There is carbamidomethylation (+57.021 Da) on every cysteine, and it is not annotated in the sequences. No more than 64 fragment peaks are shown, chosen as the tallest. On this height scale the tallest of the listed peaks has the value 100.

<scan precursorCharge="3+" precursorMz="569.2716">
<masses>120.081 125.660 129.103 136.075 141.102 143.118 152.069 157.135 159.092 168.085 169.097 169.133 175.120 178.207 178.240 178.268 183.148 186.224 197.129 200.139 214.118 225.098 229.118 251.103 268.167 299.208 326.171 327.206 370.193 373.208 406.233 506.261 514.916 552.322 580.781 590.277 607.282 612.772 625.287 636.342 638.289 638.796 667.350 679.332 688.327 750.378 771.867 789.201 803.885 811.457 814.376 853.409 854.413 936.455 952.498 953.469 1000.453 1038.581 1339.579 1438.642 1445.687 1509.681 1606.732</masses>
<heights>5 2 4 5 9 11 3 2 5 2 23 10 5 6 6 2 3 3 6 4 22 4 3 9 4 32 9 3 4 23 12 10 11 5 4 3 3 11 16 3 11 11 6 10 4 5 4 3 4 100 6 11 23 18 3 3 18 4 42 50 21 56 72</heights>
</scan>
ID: VPAVN[Deamidated]SHWM[Oxidation]DTYIR
Confidence: firm
Other possibilities: n/a
PTMs: deamidation on N5 and oxidation on M9 | Calculated monoisotopic mass: 1704.7930 Da | Mass error: -0.0 ppm | Protein: dihydrolipoyllysine-residue acetyltransferase (LOC113507738, A0A7E5X265) | Location: 359-372 | Species: Trichoplusia ni | Observed mass: 1704.793 Da | Order not fixed by the main ion series: S6-H7, T11-I13
Peak assignments: y1 = 175.12, y4 = 552.32, y5 = 667.35, y6 = 814.38, y7 = 1000.45, y9++ = 612.77, y10 = 1339.58, y11 = 1438.64, y12 = 1509.68, y13 = 1606.73, y13++ = 803.89, b2 = 197.13, b3 = 268.17, y6-CH4SO = 750.38, y7-CH4SO = 936.46, y9-CH4SO++ = 580.78, y12-CH4SO = 1445.69, y13-CH4SO++ = 771.87, a2 = 169.13, parent++ = 853.41, PAVN[Deamidated]SH internal = 607.28, imm(Y) = 136.08, imm(W) = 159.09

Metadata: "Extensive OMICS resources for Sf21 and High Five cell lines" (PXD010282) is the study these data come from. The study's record names Spodoptera frugiperda and Trichoplusia ni. Recorded for this sample: strain: High Five; material: cells; extract: tryptic peptides, high pH reversed-phase prefractionated; method: MaxQuant Andromeda peak list, HCD FTMS. The peptides result from digestion with trypsin. The software merged each recognised isotope cluster into one peak at charge 1.